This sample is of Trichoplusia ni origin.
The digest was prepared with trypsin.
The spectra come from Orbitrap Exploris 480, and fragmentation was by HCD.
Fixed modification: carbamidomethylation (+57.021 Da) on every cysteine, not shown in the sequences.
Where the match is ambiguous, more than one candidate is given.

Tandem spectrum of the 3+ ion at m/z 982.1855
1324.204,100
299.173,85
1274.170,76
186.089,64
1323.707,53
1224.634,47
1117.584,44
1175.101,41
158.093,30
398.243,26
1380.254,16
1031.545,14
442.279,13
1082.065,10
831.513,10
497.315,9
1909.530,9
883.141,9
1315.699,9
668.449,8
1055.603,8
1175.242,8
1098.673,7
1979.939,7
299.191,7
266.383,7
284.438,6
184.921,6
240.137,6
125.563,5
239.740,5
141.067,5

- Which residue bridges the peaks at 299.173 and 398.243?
  Gap 99.070: valine (V), residue mass 99.068.

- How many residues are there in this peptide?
  25 residues in total.

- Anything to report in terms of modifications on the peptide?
  No reportable modification.

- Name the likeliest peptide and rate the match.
  NAIVVVDATPFRQWYESHYLLPLGR, very high

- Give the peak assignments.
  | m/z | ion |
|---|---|
| 1324.20 | y22(2+)+i |
| 299.17 | b3 |
| 1274.17 | y21(2+) |
| 186.09 | b2 |
| 1323.71 | y22(2+) |
| 1224.63 | y20(2+) |
| 1117.58 | y18(2+) |
| 1175.10 | y19(2+) |
| 158.09 | a2 |
| 398.24 | b4 |
| 1380.25 | y23(2+) |
| 1031.55 | y16(2+) |
| 442.28 | y4 |
| 1082.07 | y17(2+) |
| 831.51 | y7 |
| 497.32 | b5 |
| 668.45 | y6 |
| 1055.60 | y9 |

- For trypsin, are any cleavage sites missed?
  The missed-cleavage count is 1, with no cut after R12.

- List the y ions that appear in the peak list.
  y4, y6, y7, y9, y16, y17, y18, y19, y20, y21, y22 and y23.

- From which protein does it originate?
  40S ribosomal protein S8 (LOC113492883, A0A7E5VDR6), residues 99 to 123 (other genes whose proteins hold it: 1).